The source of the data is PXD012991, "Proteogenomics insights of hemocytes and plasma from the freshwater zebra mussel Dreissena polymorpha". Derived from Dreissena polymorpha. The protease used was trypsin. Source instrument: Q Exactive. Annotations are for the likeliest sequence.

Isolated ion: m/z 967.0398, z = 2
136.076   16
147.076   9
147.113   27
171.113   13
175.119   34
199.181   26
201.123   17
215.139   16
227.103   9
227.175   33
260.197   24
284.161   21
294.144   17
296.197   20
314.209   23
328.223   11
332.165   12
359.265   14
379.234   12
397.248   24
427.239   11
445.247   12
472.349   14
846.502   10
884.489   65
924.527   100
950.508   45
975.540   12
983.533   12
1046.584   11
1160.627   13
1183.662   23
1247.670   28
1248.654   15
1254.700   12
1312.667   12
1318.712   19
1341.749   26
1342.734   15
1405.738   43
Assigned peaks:
y1: 147.113
a2: 199.181
b2: 227.175
y2: 260.197
b3: 328.223
y3: 359.265
b4-H2O: 397.248
y4: 472.349
y7: 846.502
y8: 975.540
y9: 1046.584
y10: 1160.627
y11-CH4SO: 1183.662
y11: 1247.670
y12-CH4SO: 1254.700
y12: 1318.712
y13: 1405.738
Best hit: LLTSLSASNAENM[+15.9949]LLVLK
Conf.: 99%
Error: +2.5 ppm
Order taken from the database: S4-L5, N12-L14